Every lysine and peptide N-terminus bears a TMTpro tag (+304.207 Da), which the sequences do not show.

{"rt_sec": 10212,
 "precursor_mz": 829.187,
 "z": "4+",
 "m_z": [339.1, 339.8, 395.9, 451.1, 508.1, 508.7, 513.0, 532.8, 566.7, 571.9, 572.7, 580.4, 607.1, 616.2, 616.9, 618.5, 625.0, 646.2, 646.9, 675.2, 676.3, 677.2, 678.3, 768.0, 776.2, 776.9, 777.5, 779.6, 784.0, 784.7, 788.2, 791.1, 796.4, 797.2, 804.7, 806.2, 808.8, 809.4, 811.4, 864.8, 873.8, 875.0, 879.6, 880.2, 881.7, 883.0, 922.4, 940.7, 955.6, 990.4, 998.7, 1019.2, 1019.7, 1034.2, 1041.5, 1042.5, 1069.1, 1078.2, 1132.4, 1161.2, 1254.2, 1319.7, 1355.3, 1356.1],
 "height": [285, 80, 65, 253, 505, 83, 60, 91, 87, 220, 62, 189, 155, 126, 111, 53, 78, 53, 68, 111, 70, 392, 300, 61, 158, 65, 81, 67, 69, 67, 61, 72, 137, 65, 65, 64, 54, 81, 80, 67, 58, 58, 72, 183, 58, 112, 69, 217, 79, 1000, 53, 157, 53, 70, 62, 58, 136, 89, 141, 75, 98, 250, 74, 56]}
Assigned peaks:
mz,ion
451.1,y1 +K
677.2,y3 +PE
339.1,y3^2
532.8,y7^2
646.2,y9^2 +NL
940.7,y14^2
675.2,b4
776.2,b5 +T
616.2,b10^2
1069.1,b18^2
Candidate sequences:
- VSALTPSTVASDM[Oxidation]SIELNLTDGNPEK [99%]
Molecular formula: C129[13C]14H239N31[15N]4O51S
Theoretical neutral mass: 3312.7256 Da
Intensity explained: 23%
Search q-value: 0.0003

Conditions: The sample derives from Bacillus phage SPO1. Sample conditions: material: phage-infected cell lysate; extract: soluble protein after heat treatment (PISA); multiplexed conditions: buffer control, 3′3′-cGAMP 200 µM, 3′3′-cGG 200 µM; heat gradient 48–58 °C. Protease for the digest: trypsin. For these measurements the instrument was Orbitrap Eclipse and fragmentation was done by CID. The fragment scans are low resolution (about ±0.5 m/z).